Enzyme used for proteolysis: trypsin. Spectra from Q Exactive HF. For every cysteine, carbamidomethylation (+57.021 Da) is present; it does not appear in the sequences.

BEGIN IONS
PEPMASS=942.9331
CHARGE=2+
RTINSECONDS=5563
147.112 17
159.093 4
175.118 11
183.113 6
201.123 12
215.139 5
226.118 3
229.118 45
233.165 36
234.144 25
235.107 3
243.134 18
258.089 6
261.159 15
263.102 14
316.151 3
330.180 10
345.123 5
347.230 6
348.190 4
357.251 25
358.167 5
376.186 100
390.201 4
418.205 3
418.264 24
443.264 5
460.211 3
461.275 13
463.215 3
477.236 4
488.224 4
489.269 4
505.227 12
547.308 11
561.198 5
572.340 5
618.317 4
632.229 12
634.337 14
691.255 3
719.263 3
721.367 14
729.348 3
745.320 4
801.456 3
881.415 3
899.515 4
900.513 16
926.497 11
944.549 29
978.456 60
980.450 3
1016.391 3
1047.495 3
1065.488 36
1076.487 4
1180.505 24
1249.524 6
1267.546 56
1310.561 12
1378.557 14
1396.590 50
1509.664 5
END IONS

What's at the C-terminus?
Lysine [K].

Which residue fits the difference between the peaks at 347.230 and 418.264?
The gap amounts to 71.034; the matching residue is alanine (A) at residue mass 71.037.

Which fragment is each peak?
b3 376.19
y9 978.46
y12 1267.55
y13 1396.59
b2 229.12
y10 1065.49
internal FI-CO 233.17
y2 234.14
y4 418.26
y11 1180.51
internal IE 243.13
y1 147.11
internal FI 261.16
y7 721.37
y13-H2O 1378.56
internal DF 263.10
y6 634.34
a4 461.28
a2 201.12
internal PCSSEA 632.23
internal DFIE 505.23
y5 547.31
internal PC 258.09
y3 347.23
y12-H2O 1249.52
internal SPC 345.12
y14 1509.66
internal IE-CO 215.14
internal PCSSE 561.20
internal FIE 390.20
internal FIES 477.24
a3 348.19
b4 489.27
b5 618.32
y8 881.42
internal DF-CO 235.11

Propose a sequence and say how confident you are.
LDFIESDSPCSSEALSK (secure, 99%)

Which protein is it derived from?
Eukaryotic translation initiation factor 4 gamma 3 (EIF4G3, O43432), residues 1402 to 1418.

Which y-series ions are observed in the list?
y1, y2, y3, y4, y5, y6, y7, y8, y9, y10, y11, y12, y13 and y14.